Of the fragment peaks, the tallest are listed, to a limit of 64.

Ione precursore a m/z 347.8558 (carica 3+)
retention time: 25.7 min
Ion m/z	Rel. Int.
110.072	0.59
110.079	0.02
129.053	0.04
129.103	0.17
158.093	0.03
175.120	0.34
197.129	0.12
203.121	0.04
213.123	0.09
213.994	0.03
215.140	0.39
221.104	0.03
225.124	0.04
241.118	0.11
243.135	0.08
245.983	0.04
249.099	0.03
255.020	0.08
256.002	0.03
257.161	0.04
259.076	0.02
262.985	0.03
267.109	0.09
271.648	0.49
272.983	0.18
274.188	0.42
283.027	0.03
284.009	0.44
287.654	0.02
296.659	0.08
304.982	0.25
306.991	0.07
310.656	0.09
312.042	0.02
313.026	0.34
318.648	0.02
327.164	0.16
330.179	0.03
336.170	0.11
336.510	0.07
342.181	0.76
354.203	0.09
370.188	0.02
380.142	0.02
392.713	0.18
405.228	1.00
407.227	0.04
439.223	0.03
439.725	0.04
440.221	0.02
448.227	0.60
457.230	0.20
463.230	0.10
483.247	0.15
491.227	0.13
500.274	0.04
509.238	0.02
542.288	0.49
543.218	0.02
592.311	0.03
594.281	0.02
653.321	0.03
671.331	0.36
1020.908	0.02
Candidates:
* KELEHMVR [0.99]
Elemental formula: C44H76N14O13S
Calculated mass: 1040.5437 Da
Matched intensity: 72%
Measured neutral mass: 1040.546 Da
Explained peaks: 110.072 (immonium H), 158.093 (y(1)-17), 175.120 (y(1)), 203.121 (y(3)(2+)), 215.140 (int(EL-28)), 225.124 (int(EL-18)), 241.118 (b(2)-17), 243.135 (int(EL)), 249.099 (int(EH-18)), 257.161 (y(2)-17), 267.109 (int(EH)), 271.648 (y(4)(2+)), 274.188 (y(2)), 310.656 (b(5)-17(2+)), 327.164 (y(5)-18(2+)), 336.170 (y(5)(2+)), 342.181 (precursor-17(3+)), 354.203 (b(3)-17), 392.713 (y(6)(2+)), 405.228 (y(3)), 448.227 (y(7)-18(2+)), 457.230 (y(7)(2+)), 483.247 (b(4)-17), 500.274 (b(4)), 509.238 (int(ELEH)), 542.288 (y(4)), 653.321 (y(5)-18), 671.331 (y(5))

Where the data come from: organism=Homo sapiens. Spectra were acquired by HCD fragmentation.